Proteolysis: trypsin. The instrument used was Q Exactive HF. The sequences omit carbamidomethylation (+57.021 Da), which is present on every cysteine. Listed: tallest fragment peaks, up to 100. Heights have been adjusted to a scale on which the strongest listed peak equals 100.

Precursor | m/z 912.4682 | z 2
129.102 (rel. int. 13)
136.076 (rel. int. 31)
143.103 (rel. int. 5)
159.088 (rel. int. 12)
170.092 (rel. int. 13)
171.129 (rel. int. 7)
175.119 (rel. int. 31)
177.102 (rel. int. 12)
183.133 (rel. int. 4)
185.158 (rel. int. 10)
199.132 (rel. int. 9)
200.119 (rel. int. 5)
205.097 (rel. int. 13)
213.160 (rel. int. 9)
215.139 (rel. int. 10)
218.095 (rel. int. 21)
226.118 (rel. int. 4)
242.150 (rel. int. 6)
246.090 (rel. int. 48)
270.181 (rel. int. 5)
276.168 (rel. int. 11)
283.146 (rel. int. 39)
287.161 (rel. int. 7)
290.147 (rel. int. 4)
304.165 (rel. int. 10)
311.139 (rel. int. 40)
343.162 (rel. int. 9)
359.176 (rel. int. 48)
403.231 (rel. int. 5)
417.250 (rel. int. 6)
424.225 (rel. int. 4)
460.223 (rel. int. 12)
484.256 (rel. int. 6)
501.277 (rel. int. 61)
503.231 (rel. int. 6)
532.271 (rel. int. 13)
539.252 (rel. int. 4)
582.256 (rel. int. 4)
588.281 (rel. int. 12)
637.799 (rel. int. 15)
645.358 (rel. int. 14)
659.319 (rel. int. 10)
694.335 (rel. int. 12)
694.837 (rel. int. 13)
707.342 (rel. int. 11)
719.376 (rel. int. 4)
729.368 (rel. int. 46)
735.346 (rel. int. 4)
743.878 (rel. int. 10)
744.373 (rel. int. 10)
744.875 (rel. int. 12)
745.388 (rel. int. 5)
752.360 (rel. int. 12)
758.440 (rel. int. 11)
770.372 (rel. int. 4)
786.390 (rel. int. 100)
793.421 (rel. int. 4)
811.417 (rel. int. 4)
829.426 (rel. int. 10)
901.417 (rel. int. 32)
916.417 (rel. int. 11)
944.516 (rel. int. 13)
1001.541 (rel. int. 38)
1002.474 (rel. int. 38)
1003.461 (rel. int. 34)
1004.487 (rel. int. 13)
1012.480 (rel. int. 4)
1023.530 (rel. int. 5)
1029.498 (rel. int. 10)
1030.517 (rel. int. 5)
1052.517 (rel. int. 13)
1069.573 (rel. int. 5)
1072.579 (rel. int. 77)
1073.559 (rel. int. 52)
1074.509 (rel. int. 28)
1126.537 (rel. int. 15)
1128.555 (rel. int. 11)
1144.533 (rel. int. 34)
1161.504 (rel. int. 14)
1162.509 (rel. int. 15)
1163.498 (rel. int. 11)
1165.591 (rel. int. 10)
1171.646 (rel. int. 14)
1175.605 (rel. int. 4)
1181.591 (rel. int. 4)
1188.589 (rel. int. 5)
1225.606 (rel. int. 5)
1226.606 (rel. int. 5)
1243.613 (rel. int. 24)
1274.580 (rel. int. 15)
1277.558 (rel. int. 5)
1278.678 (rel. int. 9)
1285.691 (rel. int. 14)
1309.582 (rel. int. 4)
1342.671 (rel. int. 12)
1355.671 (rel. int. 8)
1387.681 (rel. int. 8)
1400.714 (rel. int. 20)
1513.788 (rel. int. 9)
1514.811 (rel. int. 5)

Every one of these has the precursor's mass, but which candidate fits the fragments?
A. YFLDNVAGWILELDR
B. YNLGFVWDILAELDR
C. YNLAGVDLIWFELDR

Choose A, YFLDNVAGWILELDR. Tally of matched b and y ions: 18 for A, 5 for B and 4 for C.

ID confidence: confident, 99%
Explained peaks: 175.119: y1+, 290.147: y2+, 403.231: y3+, 532.271: y4+, 645.358: y5+, 758.440: y6+, 944.516: y7+, 1001.541: y8+, 501.277: y8++, 1072.579: y9+, 1171.646: y10+, 1285.691: y11+, 1400.714: y12+, 1513.788: y13+, 311.139: b2+, 424.225: b3+, 539.252: b4+, 752.360: b6+, 735.346: b6-NH3+, 283.146: a2+, 343.162: internal LDN, 136.076: Imm-Y